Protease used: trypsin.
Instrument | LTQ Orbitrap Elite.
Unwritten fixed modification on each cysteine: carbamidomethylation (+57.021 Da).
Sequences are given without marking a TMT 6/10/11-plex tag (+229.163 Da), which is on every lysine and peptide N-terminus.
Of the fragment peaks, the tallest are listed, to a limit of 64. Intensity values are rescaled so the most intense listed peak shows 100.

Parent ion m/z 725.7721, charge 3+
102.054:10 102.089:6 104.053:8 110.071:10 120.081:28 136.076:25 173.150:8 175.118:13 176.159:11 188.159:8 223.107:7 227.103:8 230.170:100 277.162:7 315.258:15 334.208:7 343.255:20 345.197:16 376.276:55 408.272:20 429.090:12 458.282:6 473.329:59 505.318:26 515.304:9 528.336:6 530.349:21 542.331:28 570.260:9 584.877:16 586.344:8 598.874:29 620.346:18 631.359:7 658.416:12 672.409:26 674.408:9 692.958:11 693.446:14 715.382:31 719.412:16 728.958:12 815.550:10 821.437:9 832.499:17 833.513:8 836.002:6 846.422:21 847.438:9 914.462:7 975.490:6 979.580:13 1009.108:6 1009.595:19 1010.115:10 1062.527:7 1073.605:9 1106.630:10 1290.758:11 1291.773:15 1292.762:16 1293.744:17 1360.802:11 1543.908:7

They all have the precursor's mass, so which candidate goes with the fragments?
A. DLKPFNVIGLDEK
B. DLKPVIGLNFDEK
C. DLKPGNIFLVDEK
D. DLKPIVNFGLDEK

C, i.e. DLKPGNIFLVDEK. The number of matched b and y ions is 8 for A, 8 for B, 14 for C and 8 for D.

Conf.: firm, 99%
Peak annotations:
376.276 y1+
505.318 y2+
620.346 y3+
719.412 y4+
832.499 y5+
345.197 b1+
458.282 b2+
815.550 b3+
408.272 b3++
542.331 b6++
598.874 b7++
672.409 b8++
728.958 b9++
836.002 b11++
102.054 immonium E
120.081 immonium F
230.170 cleaved tag